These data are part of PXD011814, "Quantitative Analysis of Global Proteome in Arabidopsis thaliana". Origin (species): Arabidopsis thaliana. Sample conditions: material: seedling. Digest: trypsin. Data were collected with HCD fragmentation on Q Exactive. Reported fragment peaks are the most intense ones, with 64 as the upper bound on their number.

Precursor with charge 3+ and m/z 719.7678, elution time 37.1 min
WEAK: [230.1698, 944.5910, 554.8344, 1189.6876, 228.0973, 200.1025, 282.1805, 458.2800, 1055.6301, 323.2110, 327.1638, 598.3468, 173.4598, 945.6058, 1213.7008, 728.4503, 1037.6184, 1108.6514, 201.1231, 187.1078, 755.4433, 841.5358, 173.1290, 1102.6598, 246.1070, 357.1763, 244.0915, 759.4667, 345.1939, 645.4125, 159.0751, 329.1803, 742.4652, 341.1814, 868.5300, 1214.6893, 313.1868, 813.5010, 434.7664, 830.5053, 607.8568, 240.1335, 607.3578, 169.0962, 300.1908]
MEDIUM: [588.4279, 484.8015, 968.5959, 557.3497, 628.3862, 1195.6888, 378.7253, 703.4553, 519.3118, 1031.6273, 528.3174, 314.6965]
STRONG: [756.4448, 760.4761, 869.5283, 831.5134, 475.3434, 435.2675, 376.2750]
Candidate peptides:
- [TMT6plex]-DIVAQIVSASIAGDIVK[TMT6plex] - very strong
Modified residues: a TMT 6/10/11-plex tag on the N-terminus and a TMT 6/10/11-plex tag on K17 | Molecular formula: C91[13C]8H171N21[15N]2O29 | Mass error: -0.3 ppm | Cleavages seen: 16 of 16 | Stretches of unproven order: none
Annotation:
ion	m/z
internal SA	159.08
internal VS-H2O	169.10
internal SI-CO	173.13
internal VS	187.11
internal AQ	200.10
internal SI	201.12
internal SAS-H2O	228.10
tag ion	230.17
internal AGD	244.09
internal SAS	246.11
internal IVS-H2O	282.18
internal IVS	300.19
internal AQI	313.19
internal SIAG	329.18
b1	345.19
internal IAGD	357.18
y1	376.28
b2	458.28
y2	475.34
b3	557.35
y3	588.43
b4	628.39
y4	703.46
a5	728.45
y5-H2O	742.47
b5	756.44
y5	760.48
y6-H2O	813.50
y6	831.51
a6	841.54
b6	869.53
y7	944.59
b7	968.60
y8	1031.63
b8-H2O	1037.62
b8	1055.63
y9	1102.66
b9-H2O	1108.65
y10	1189.69
b10-H2O	1195.69
b10	1213.70